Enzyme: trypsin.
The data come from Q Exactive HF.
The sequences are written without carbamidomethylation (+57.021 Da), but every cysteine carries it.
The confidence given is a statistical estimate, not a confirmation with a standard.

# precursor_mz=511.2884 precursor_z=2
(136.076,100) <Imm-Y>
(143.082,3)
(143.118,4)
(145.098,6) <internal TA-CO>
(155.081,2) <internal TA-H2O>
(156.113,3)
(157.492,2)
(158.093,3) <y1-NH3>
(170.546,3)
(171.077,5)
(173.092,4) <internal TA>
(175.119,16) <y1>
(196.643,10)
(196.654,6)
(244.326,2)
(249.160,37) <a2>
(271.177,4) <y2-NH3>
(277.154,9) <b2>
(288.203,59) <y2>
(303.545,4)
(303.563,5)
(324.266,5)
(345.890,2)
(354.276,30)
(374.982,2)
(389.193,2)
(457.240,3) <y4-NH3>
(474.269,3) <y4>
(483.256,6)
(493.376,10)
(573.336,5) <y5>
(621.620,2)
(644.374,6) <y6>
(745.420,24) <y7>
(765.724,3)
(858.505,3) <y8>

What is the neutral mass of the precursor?
M = (m/z − 1.00728) × 2 = 1020.562 Da.

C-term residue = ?
R, arginine.

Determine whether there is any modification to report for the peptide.
Yes, the peptide is modified: deamidation on N7.

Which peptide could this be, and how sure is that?
YLTAVAN(+0.98)LR 99%

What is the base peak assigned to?
The peak at m/z 136.076 is assigned to Imm-Y, which represents the immonium ion of tyrosine.